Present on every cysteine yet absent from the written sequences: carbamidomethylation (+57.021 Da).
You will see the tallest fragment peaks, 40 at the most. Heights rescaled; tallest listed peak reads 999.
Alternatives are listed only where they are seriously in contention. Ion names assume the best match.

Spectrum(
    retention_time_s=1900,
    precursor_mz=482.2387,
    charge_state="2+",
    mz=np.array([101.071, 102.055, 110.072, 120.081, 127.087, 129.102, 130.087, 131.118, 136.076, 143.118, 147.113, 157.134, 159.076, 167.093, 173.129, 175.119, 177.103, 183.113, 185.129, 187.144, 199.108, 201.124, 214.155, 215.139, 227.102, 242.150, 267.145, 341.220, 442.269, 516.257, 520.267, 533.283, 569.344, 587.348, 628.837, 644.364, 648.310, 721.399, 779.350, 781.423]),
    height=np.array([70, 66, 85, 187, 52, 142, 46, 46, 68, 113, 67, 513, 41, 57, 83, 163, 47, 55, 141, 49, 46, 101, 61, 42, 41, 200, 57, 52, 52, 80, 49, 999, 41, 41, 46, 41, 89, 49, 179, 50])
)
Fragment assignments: 120.081 [imm. F], 157.134 [a(2)], 175.119 [y(1)], 185.129 [b(2)], 267.145 [y(4)++], 516.257 [y(4)-NH3], 533.283 [y(4)], 648.310 [y(5)], 779.350 [y(6)]
Suggested sequence: AIMDPNFR
Certainty: 98%
Next best: nothing close
Formula: C42H66N12O12S; Calculated monoisotopic mass: 962.4644 Da; Precursor error: -1.6 ppm; Matched intensity: 55%; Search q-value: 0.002; Protein's organism: Equus caballus; Neutral mass: 962.463 Da; Stretches of unproven order: A1-I2, P5-F7

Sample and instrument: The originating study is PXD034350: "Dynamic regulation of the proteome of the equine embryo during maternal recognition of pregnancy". In terms of species, the sample is from Equus caballus. Embryo samples concentrated on 10K Amicon filters, short SDS-PAGE, in-gel reduction, alkylation, LysC and trypsin digestion; nano-LC on a 50 cm C18 EasySpray column coupled to a Q Exactive HF-X, data-dependent acquisition, MaxQuant analysis. Recorded for this sample: material: embryo (conceptus). Digestion enzyme: trypsin. Fragmentation type: HCD.